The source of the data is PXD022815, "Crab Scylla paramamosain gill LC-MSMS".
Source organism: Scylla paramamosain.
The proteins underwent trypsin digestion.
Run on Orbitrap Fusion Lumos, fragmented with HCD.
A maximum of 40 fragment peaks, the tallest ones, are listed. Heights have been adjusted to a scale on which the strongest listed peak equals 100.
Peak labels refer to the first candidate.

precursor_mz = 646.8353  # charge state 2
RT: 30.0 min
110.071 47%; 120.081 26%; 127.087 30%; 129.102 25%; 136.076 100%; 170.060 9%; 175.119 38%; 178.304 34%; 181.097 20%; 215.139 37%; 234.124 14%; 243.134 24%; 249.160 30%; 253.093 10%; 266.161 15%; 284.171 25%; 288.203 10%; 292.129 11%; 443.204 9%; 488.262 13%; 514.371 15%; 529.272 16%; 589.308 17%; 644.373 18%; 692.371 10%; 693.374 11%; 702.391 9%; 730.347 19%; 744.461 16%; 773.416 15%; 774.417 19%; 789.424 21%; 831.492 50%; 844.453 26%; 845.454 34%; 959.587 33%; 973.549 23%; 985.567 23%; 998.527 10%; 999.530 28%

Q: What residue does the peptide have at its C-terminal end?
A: Lysine, i.e. K.

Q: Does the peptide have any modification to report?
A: Negative.

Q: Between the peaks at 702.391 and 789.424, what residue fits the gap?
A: The gap is 87.033, which matches serine (S), residue mass 87.032.

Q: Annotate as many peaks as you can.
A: 110.071 [imm(H)]; 120.081 [imm(F)]; 129.102 [y1-H2O]; 215.139 [a2]; 243.134 [b2]; 266.161 [y2-H2O]; 284.171 [y2]; 443.204 [internal-TGFH]; 488.262 [y4]; 589.308 [y5]; 702.391 [y6]; 789.424 [y7]

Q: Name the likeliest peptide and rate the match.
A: LENFSITGFHK - very high, 99%